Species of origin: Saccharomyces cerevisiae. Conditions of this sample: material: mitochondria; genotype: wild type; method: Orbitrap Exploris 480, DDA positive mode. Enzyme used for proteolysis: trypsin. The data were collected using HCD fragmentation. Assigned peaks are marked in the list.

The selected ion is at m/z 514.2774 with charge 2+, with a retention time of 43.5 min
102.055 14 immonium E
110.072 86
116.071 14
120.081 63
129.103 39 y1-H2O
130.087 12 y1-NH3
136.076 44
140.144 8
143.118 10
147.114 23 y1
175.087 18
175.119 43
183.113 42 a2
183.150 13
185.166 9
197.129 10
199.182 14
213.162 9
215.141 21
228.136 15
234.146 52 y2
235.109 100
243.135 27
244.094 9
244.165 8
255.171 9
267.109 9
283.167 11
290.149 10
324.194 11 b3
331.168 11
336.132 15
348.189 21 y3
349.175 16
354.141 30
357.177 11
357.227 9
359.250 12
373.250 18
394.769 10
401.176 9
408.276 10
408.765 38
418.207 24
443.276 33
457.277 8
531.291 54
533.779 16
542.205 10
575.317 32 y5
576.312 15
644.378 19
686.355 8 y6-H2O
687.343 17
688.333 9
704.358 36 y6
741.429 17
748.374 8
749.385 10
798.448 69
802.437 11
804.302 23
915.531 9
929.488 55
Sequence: (pyro)-QVLENLNSK (very high)
Elemental formula: C44H74N12O16; Calculated mass: 1026.5346 Da; Protein match: Homoisocitrate dehydrogenase, mitochondrial (LYS12, P40495); Position in protein: 44-52; Protein's organism: Saccharomyces cerevisiae